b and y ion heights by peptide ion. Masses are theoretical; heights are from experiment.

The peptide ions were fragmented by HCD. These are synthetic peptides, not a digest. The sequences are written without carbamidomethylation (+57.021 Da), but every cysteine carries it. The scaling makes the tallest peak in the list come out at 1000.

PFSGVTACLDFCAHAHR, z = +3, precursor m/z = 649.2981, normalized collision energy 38
175.119 -> I=940 [y_1];
245.128 -> I=560 [b_2];
260.641 -> I=120 [y_4++];
312.178 -> I=390 [y_2];
332.160 -> I=190 [b_3];
376.174 -> I=50 [y_6++];
383.215 -> I=580 [y_3];
389.182 -> I=170 [b_4];
449.709 -> I=140 [y_7++];
488.250 -> I=170 [b_5];
507.222 -> I=50 [y_8++];
520.274 -> I=530 [y_4];
589.298 -> I=40 [b_6];
591.311 -> I=520 [y_5];
643.779 -> I=50 [y_10++];
729.822 -> I=130 [y_12++];
751.342 -> I=590 [y_6];
851.383 -> I=50 [y_15++];
898.410 -> I=930 [y_7];
1013.437 -> I=1000 [y_8];
1048.477 -> I=40 [b_10];
1126.521 -> I=470 [y_9];
1286.552 -> I=430 [y_10];
1357.589 -> I=260 [y_11];
1458.636 -> I=130 [y_12]

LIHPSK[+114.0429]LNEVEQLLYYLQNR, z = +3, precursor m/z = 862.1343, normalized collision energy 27
175.119 -> I=40 [y_1];
227.175 -> I=30 [b_2];
289.162 -> I=50 [y_2];
364.234 -> I=210 [b_3];
417.220 -> I=110 [y_3];
530.305 -> I=180 [y_4];
573.817 -> I=60 [b_9++];
605.833 -> I=40 [y_9++];
623.351 -> I=160 [b_10++];
687.872 -> I=140 [b_11++];
693.368 -> I=440 [y_5];
751.902 -> I=290 [b_12++];
808.444 -> I=550 [b_13++];
856.431 -> I=1000 [y_6];
864.986 -> I=330 [b_14++];
903.541 -> I=70 [b_7];
946.517 -> I=140 [b_15++];
969.515 -> I=580 [y_7];
1028.049 -> I=50 [b_16++];
1082.599 -> I=180 [y_8];
1084.591 -> I=50 [b_17++];
1111.084 -> I=130 [y_17++];
1146.627 -> I=70 [b_9];
1210.658 -> I=120 [y_9];
1245.695 -> I=90 [b_10];
1339.700 -> I=120 [y_10];
1374.738 -> I=50 [b_11]

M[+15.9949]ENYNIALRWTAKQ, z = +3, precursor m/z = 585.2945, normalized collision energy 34
147.076 -> I=1000 [y_1];
275.171 -> I=220 [y_2];
277.085 -> I=210 [b_2];
346.208 -> I=90 [y_3];
391.128 -> I=110 [b_3];
395.222 -> I=50 [y_6++];
447.256 -> I=40 [y_4];
451.764 -> I=60 [y_7++];
487.283 -> I=300 [y_8++];
543.825 -> I=110 [y_9++];
554.192 -> I=40 [b_4];
600.846 -> I=180 [y_10++];
633.336 -> I=60 [y_5];
668.234 -> I=30 [b_5];
682.378 -> I=190 [y_11++];
739.399 -> I=180 [y_12++];
789.437 -> I=90 [y_6];
803.920 -> I=50 [y_13++];
902.521 -> I=80 [y_7];
973.558 -> I=290 [y_8];
1086.642 -> I=80 [y_9];
1200.685 -> I=100 [y_10]

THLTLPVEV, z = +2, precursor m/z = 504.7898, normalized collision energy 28
118.086 -> I=340 [y_1];
239.114 -> I=130 [b_2];
247.129 -> I=480 [y_2];
332.195 -> I=430 [b_6++];
352.198 -> I=170 [b_3];
443.250 -> I=80 [y_4];
446.250 -> I=30 [b_8++];
453.246 -> I=190 [b_4];
566.330 -> I=1000 [b_5];
663.382 -> I=110 [b_6];
762.451 -> I=590 [b_7];
891.493 -> I=260 [b_8]

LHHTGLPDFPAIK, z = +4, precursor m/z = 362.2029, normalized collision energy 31
147.113 -> I=660 [y_1];
214.647 -> I=690 [y_4++];
245.132 -> I=30 [b_4++];
251.150 -> I=170 [b_2];
260.197 -> I=540 [y_2];
273.643 -> I=140 [b_5++];
330.185 -> I=330 [b_6++];
331.234 -> I=550 [y_3];
378.711 -> I=60 [b_7++];
388.209 -> I=250 [b_3];
428.287 -> I=1000 [y_4];
436.225 -> I=130 [b_8++];
489.257 -> I=50 [b_4];
546.278 -> I=550 [b_5];
575.355 -> I=20 [y_5];
659.362 -> I=700 [b_6];
871.442 -> I=80 [b_8]

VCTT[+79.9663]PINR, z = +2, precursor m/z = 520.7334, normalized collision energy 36
175.119 -> I=160 [y_1];
250.153 -> I=100 [y_4++];
260.106 -> I=240 [b_2];
289.162 -> I=100 [y_2];
402.246 -> I=90 [y_3];
471.199 -> I=20 [y_7++];
499.299 -> I=1000 [y_4];
680.313 -> I=20 [y_5];
781.360 -> I=90 [y_6];
941.391 -> I=20 [y_7]